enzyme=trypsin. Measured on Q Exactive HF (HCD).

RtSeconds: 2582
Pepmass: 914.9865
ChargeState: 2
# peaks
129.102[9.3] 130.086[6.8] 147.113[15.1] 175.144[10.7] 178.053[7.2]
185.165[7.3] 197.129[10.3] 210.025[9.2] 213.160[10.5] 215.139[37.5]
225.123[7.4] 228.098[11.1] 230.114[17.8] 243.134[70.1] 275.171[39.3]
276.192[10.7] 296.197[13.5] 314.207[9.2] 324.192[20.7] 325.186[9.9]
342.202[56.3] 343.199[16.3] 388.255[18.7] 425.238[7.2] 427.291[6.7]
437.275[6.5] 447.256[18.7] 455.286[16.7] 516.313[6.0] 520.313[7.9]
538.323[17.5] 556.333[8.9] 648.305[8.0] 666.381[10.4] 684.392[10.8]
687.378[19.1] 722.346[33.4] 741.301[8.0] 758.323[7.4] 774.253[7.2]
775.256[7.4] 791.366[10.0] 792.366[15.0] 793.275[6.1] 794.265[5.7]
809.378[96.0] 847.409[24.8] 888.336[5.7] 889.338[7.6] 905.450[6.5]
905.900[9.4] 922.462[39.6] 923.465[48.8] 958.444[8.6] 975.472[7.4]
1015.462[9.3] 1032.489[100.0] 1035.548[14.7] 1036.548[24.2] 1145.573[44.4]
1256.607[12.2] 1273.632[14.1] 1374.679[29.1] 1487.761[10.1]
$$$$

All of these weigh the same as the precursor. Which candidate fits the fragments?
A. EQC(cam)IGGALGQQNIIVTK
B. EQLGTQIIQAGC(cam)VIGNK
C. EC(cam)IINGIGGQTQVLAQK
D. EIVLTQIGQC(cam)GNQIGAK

D fits best. The b and y ions that match come to 1 for A, 1 for B, 2 for C and 17 for D.

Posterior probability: 0.99
Labelled peaks: y1-H2O = 129.102, y1-NH3 = 130.086, y1 = 147.113, IV-CO internal = 185.165, IV internal = 213.160, a2 = 215.139, b2-H2O = 225.123, TQ internal = 230.114, b2 = 243.134, y3 = 275.171, a3 = 314.207, b3-H2O = 324.192, LTQ-H2O internal = 325.186, b3 = 342.202, LTQ internal = 343.199, y4 = 388.255, a4 = 427.291, b4-H2O = 437.275, b4 = 455.286, y5 = 516.313, b5-H2O = 538.323, b5 = 556.333, b6-H2O = 666.381, b6 = 684.392, y7 = 687.378, y8 = 847.409, y9-NH3 = 958.444, y9 = 975.472, y10-NH3 = 1015.462, y10 = 1032.489, y11 = 1145.573, y12-NH3 = 1256.607, y12 = 1273.632, y13 = 1374.679, y14 = 1487.761